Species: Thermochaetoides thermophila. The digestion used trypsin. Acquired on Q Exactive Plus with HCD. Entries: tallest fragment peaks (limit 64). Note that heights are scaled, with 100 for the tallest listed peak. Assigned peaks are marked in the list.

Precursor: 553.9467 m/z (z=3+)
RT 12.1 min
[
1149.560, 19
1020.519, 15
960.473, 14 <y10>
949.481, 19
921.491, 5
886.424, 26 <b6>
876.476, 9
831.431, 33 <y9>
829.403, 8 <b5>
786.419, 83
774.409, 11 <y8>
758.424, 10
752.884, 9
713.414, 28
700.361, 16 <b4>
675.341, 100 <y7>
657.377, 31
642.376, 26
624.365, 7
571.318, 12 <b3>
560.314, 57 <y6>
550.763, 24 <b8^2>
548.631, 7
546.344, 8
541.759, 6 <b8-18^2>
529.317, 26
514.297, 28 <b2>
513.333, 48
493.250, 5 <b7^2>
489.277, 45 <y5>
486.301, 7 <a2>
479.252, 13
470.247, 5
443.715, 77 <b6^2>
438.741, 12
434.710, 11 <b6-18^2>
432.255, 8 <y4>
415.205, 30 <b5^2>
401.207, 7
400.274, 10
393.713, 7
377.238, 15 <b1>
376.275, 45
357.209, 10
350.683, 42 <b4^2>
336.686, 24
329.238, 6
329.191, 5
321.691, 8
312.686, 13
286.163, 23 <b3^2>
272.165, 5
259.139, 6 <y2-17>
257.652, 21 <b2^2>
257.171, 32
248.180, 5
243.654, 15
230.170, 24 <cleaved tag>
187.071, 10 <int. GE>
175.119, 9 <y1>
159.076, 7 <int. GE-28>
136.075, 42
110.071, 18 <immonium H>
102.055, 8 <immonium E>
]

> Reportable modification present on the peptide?
Yes. Modification list: a TMT 6/10/11-plex tag on the N-terminus.

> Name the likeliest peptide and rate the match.
(tmt)-FHGEEGVDAGGVTR
How sure: 99%
Probable second peptide in the scan: (tmt)-VAEQEYAEHK(tmt)/3 at m/z 554.63, with y1 376.28, b2 400.27, y2 513.33, b3 529.32, y3 642.38, b4 657.38, y4 713.41, b5 786.42, y5 876.48, b6 949.48, b7 1020.52, b8 1149.56